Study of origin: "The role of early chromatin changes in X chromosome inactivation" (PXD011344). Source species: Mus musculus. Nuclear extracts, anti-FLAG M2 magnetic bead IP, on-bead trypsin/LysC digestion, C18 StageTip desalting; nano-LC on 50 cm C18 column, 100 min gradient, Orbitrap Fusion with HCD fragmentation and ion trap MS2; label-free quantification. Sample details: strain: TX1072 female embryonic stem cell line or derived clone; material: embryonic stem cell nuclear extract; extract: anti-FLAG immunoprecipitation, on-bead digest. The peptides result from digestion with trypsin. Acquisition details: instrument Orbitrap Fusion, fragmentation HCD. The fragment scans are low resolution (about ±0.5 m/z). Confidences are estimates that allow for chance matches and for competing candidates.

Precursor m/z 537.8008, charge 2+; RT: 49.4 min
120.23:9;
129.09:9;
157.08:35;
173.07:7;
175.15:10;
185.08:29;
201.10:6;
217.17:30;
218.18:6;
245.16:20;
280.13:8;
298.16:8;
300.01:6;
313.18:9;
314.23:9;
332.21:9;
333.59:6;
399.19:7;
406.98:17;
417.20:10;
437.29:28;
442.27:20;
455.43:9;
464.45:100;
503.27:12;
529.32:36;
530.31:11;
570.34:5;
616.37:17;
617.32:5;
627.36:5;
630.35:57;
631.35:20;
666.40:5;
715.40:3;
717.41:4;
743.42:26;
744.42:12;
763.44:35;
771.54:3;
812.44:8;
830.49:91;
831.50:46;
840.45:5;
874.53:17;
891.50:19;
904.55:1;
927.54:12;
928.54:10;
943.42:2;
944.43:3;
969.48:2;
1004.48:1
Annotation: y(1) at 175.15; y(4) at 442.27; y(5) at 529.32; y(6) at 630.35; y(7) at 743.42; y(8) at 830.49; y(9) at 927.54; y(9)^2+ at 464.45; b(2) at 245.16; b(3) at 332.21; y(1)-18 at 157.08; y(8)-18 at 812.44; y(8)-18^2+ at 406.98; y(9)-18^2+ at 455.43; b(3)-18 at 314.23; a(2) at 217.17; a(4) at 417.20; y(5) iso1 at 530.31; y(6) iso1 at 631.35; y(7) iso1 at 744.42; y(8) iso1 at 831.50
Call: FPSLTSPGLR, 99%
Error: +0.1 ppm
Bond coverage: 7 of 9
Protein: NHS-like protein 2 (Nhsl2, B1AXH1)
Neutral mass: 1073.587 Da